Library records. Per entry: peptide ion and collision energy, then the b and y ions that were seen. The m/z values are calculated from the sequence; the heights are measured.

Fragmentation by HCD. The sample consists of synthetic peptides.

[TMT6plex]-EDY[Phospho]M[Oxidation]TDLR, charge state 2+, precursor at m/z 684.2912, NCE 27
175.119 <33>[y1] 288.203 <100>[y2] 359.213 <9>[b1] 403.230 <4>[y3] 474.240 <25>[b2] 504.278 <3>[y4] 717.269 <4>[b3] 864.305 <3>[b4] 894.343 <13>[y6] 965.352 <2>[b5]
1009.370 <5>[y7] 1080.379 <39>[b6] 1193.464 <10>[b7]

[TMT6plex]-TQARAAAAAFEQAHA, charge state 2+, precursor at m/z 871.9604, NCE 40
227.114 <100>[y2] 298.151 <15>[y3] 426.210 <3>[y4] 485.785 <6>[b8 2+] 521.304 <13>[b9 2+] 530.314 <13>[b3] 555.252 <2>[y5] 594.838 <14>[b10 2+] 659.359 <44>[b11 2+] 723.389 <40>[b12 2+]
757.452 <6>[b5] 758.907 <6>[b13 2+] 970.563 <3>[b8] 1041.600 <6>[b9] 1188.669 <6>[b10] 1317.711 <20>[b11] 1516.807 <4>[b13]

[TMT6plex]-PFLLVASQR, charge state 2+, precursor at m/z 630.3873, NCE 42
175.119 <100>[y1] 303.178 <13>[y2] 327.223 <4>[b1] 390.210 <14>[y3] 461.247 <22>[y4] 474.291 <58>[b2] 560.315 <20>[y5] 587.375 <95>[b3] 673.399 <24>[y6] 700.460 <94>[b4]
786.483 <17>[y7] 799.528 <39>[b5] 870.565 <15>[b6] 933.552 <14>[y8] 957.597 <4>[b7]

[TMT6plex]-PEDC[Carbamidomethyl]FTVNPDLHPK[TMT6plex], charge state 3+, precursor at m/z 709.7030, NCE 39
237.168 <1>[y2 2+] 305.697 <6>[y3 2+] 376.276 <19>[y1] 456.266 <5>[b2] 468.279 <3>[y6 2+] 473.328 <100>[y2] 571.292 <16>[b3] 610.387 <5>[y3] 723.471 <3>[y4] 731.323 <13>[b4]
878.392 <8>[b5] 979.439 <9>[b6] 1078.508 <4>[b7] 1192.551 <5>[b8] 1404.630 <3>[b10]